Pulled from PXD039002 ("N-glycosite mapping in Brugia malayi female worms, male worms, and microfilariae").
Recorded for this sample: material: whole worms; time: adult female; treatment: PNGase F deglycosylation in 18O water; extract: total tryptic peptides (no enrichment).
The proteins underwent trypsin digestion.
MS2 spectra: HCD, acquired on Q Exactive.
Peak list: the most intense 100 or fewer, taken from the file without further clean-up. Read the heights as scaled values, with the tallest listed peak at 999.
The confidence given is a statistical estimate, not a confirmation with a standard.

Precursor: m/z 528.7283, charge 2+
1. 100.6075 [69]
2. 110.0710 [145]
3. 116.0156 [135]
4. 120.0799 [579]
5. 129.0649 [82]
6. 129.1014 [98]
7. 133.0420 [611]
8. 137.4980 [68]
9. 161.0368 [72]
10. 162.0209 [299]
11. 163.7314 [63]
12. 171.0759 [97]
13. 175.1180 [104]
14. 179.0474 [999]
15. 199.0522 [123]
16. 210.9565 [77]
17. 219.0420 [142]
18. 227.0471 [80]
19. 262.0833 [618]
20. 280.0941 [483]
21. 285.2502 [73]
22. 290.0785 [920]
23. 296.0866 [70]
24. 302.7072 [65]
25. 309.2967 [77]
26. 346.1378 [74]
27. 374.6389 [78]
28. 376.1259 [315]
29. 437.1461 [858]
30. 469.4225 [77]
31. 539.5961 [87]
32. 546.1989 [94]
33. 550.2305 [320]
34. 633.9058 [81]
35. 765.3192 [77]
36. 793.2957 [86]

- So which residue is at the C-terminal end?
  Residue: cysteine (C).

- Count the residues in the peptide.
  Its length is 8 residues.

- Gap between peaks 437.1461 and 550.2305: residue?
  They sit 113.0844 apart, and that matches leucine or isoleucine (L/I) (residue mass 113.0841).

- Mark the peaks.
  179.0474: y1+ +C[+57.0215] | 280.0941: y2+ +T | 290.0785: b2+ +C[+57.0215]E | 437.1461: b3+ +F | 550.2305: b4+ +I | 161.0368: y1-H2O+ | 376.1259: y3-H2O+ | 133.0420: a1+ | 262.0833: a2+ | 120.0799: F immonium

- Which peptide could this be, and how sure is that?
  C[+57.0215]EFIINTC[+57.0215], 0.99